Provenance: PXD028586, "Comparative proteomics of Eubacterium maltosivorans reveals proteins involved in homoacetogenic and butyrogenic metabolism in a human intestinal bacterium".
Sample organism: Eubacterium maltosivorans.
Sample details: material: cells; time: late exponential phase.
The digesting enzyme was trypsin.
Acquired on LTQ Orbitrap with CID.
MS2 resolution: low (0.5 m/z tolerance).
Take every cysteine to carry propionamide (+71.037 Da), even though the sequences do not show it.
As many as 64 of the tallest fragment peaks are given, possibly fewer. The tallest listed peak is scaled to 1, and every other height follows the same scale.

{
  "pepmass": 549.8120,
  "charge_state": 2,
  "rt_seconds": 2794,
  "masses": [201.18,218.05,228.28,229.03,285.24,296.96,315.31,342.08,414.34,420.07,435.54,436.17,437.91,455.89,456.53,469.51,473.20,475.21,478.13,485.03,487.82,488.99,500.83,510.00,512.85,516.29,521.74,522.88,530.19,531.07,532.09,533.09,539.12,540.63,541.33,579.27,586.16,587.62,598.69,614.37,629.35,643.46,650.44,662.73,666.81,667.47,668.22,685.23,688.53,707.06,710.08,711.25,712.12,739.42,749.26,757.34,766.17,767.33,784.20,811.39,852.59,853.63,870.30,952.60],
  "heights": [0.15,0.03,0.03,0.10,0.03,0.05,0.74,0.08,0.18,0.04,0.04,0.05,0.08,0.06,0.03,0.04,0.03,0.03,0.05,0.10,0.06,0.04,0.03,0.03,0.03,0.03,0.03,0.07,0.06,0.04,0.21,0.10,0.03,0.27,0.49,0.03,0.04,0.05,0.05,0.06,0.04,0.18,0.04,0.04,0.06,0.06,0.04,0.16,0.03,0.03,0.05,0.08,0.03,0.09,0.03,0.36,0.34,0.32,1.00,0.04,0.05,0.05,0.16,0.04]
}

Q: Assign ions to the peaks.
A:
ion	m/z
y2 +AK	218.05
y3 +P	315.31
y4 +V	414.34
y5 +A	485.03
y7 +GT	643.46
y8 +N	757.34
y9 +L	870.30
b2 +DL	229.03
b3 +L	342.08
b6 +NGT	614.37
b7 +A	685.23
b8 +V	784.20
y8-H2O	739.42
b4-H2O	437.91
b8-H2O	766.17
a2 or y2-NH3	201.18
parent-H2O²⁺	540.63

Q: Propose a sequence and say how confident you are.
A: DLLNGTAVPAK (0.99)

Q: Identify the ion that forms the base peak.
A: You are looking at b8 at m/z 784.20, which corresponds to the first 8 residues (DLLNGTAV), charge 1+.